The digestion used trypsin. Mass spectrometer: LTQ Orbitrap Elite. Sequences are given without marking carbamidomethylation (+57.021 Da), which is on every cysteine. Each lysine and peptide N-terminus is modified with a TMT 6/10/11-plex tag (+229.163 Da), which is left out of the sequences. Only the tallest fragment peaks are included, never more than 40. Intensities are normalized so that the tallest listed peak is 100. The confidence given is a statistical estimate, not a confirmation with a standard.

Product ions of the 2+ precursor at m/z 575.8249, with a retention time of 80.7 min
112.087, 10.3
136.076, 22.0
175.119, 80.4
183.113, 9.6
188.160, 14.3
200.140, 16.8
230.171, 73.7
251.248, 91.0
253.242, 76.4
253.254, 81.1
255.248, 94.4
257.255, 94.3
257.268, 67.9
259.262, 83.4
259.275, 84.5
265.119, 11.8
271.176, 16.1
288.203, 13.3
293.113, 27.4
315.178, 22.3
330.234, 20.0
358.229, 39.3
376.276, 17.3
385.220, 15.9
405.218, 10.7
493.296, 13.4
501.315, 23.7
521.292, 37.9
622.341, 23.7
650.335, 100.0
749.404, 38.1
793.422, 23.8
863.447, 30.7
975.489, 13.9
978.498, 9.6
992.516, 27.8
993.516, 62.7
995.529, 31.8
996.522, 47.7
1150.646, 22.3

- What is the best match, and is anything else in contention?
  QYEVNIR
Estimated confidence: confident
Other contenders: none found

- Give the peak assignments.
  - 175.119: y(1)
- 288.203: y(2)
- 501.315: y(4)
- 793.422: y(6)
- 358.229: b(1)
- 521.292: b(2)
- 650.335: b(3)
- 749.404: b(4)
- 863.447: b(5)
- 271.176: y(2)-NH3
- 385.220: y(3)-NH3
- 330.234: a(1)
- 493.296: a(2)
- 622.341: a(3)
- 1150.646: prec
- 112.087: immonium R-NH3
- 136.076: immonium Y
- 230.171: intact tag

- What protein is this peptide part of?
  Vitellogenin domain-containing protein (MGAL_10B060088, A0A8B6F476), residues 3712 to 3718.